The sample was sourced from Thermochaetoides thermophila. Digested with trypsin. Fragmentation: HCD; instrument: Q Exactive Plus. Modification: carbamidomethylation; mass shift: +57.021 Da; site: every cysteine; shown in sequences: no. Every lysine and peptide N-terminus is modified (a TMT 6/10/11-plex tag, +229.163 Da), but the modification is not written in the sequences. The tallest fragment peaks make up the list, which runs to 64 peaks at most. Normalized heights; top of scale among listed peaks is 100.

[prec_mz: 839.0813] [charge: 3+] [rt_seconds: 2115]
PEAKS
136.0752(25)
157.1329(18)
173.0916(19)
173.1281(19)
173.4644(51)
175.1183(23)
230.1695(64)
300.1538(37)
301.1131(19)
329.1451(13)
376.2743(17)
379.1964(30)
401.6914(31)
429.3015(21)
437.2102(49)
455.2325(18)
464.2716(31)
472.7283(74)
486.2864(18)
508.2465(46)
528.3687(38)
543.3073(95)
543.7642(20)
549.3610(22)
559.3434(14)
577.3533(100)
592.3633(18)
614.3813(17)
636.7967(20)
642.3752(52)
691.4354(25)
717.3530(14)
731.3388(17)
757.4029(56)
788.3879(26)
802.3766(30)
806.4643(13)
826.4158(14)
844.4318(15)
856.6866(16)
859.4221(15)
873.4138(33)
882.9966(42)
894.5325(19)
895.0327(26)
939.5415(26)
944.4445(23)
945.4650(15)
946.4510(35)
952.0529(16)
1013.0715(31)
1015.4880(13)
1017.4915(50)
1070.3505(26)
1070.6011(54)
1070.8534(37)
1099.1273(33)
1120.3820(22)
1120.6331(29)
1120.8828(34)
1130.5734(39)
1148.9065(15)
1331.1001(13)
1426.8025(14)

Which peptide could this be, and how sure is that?
EDDAAAAAAADAIIASAAAEAEAAR
Confidence in the match: highly likely

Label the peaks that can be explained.
230.1695 = whole tag, 1017.4915 = y11, 1130.5734 = y12, 946.4510 = y10, 873.4138 = b7, 802.3766 = b6, 788.3879 = y8, 175.1183 = y1, 944.4445 = b8, 731.3388 = b5, 859.4221 = y9, 717.3530 = y7, 1015.4880 = b9

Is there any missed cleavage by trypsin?
There are none.

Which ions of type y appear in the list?
y1, y7, y8, y9, y10, y11 and y12.

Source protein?
Putative pre-mRNA splicing protein (CTHT_0029350, G0S847, Chaetomium thermophilum), residues 93 to 117.

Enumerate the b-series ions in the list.
b5, b6, b7, b8 and b9.